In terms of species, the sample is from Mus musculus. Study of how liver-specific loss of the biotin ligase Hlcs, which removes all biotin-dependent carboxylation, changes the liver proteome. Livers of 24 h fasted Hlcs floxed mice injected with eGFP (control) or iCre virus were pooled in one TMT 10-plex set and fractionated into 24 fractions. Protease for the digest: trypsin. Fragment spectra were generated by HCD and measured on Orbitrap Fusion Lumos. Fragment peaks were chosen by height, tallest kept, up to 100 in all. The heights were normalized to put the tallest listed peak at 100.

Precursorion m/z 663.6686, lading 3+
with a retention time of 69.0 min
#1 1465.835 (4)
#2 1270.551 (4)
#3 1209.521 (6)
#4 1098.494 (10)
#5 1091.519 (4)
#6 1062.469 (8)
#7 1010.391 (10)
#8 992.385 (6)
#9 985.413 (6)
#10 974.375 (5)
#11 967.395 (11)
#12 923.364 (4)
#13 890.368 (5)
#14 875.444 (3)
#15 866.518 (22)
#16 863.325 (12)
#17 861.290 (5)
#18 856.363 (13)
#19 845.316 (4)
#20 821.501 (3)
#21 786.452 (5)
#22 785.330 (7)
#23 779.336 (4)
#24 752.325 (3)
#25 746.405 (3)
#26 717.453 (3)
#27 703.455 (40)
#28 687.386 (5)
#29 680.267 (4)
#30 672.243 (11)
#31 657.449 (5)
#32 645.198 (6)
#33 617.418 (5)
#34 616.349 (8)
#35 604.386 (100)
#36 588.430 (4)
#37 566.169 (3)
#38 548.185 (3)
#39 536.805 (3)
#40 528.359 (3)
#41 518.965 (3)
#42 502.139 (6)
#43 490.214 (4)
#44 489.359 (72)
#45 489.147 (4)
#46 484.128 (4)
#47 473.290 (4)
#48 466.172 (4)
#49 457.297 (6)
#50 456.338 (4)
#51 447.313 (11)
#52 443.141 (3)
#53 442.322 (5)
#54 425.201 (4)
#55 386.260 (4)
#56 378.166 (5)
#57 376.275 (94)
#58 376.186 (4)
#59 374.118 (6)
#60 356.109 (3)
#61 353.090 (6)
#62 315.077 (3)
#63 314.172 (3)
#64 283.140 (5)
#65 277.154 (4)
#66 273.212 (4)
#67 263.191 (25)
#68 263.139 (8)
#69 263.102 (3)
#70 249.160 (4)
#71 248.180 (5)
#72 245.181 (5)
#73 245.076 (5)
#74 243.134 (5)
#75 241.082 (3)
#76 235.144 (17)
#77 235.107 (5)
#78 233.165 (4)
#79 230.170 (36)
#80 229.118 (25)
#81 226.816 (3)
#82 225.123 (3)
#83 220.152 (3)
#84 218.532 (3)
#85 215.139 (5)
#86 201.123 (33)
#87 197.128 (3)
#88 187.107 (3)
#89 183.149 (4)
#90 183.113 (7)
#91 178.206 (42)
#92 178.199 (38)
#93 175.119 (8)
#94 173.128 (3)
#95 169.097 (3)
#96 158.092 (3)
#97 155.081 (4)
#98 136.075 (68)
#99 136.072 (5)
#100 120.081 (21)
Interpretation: LSSSDEEDFLYVDIK(tmt)
Reliability: secure, 99%
Modifications: a TMT 6/10/11-plex tag on K15
Bonds covered: 9 of 14
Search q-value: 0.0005
Organism: Mus musculus
Measured neutral mass: 1987.984 Da
Order not shown by the fragments: L1-S2, S3-D5, E6-D8
Ion assignments:
m/z 604.386: y3
m/z 376.275: y1
m/z 489.359: y2
m/z 136.075: immonium Y
m/z 703.455: y4
m/z 230.170: cleaved tag
m/z 201.123: b2
m/z 229.118: DI internal
m/z 866.518: y5
m/z 120.081: immonium F
m/z 235.144: YV-CO internal
m/z 863.325: b8
m/z 1010.391: b9
m/z 263.139: YV internal
m/z 183.113: b2-H2O
m/z 374.118: DEE internal
m/z 992.385: b9-H2O
m/z 245.076: DE internal
m/z 235.107: DF-CO internal
m/z 378.166: YVD internal
m/z 245.181: y2^2+
m/z 249.160: LY-CO internal
m/z 489.147: DEED internal
m/z 277.154: LY internal
m/z 845.316: b8-H2O
m/z 376.186: DFL internal
m/z 490.214: b5
m/z 356.109: DEE-H2O internal
m/z 173.128: a2
m/z 263.102: DF internal